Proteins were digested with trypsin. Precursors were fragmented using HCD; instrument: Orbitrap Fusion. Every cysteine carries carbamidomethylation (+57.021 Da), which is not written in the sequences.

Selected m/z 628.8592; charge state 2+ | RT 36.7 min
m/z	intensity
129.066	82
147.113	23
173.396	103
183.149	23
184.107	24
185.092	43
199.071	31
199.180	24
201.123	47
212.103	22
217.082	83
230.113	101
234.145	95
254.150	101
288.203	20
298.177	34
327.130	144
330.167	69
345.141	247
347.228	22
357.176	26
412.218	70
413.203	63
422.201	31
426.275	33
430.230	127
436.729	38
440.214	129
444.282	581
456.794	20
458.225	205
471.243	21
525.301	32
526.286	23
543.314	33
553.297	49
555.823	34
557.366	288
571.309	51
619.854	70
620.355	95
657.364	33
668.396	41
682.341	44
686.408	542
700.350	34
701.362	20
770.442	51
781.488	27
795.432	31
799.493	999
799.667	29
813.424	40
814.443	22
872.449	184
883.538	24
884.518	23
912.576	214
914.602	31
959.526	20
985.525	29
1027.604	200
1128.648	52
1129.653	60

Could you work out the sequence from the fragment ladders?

The uncharged mass of the precursor at m/z 628.8592 (2+) is 1255.704 Da.

Series: y; read from: C-terminus; start: water plus a proton (19.018):
y1 147.113: +128.095 = K
y2 234.145: +87.032 = S
y3 347.228: +113.083 = L/I
y4 444.282: +97.054 = P
y5 557.366: +113.084 = L/I
y6 686.408: +129.042 = E
y7 799.493: +113.085 = L/I
y8 912.576: +113.083 = L/I
y9 1027.604: +115.028 = D
y10 1128.648: +101.044 = T
End of the y ladder to MH+: 128.06 = a gap (could be Q, or A + G, in either order)

b ions read from the N-terminal end; the starting point is a proton (1.007):
b ion 129.066: +128.059 = a gap (could be Q, or A + G, in either order)
b ion 230.113: +101.047 = T
b ion 345.141: +115.028 = D
b ion 458.225: +113.084 = L/I
b ion 571.309: +113.084 = L/I
b ion 700.350: +129.041 = E

So far the sequence reads [128.059]TDLLELPLSK, with masses in place of the unread parts. L is written for L/I.

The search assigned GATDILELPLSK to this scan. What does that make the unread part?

GA weighs 128.059, for the gap of 128.059.
The whole peptide comes to 1255.702 Da, against 1255.704 measured.

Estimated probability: 0.99
Assigned peaks: 129.066 is b2, 147.113 is y1, 199.071 is internal-TD-18, 201.123 is internal-LS, 212.103 is b3-18, 217.082 is internal-TD, 230.113 is b3, 234.145 is y2, 298.177 is internal-PLS, 327.130 is b4-18, 330.167 is internal-TDI, 345.141 is b4, 347.228 is y3, 426.275 is y4-18, 430.230 is a5, 440.214 is b5-18, 444.282 is y4, 456.794 is y8(2+), 458.225 is b5, 471.243 is internal-DILE, 543.314 is a6, 553.297 is b6-18, 555.823 is y10-18(2+), 557.366 is y5, 571.309 is b6, 619.854 is prec-18(2+), 620.355 is prec-18(2+) 13C, 668.396 is y6-18, 682.341 is b7-18, 686.408 is y6, 700.350 is b7, 781.488 is y7-18, 795.432 is b8-18, 799.493 is y7, 912.576 is y8, 1027.604 is y9, 1128.648 is y10, 1129.653 is y10 13C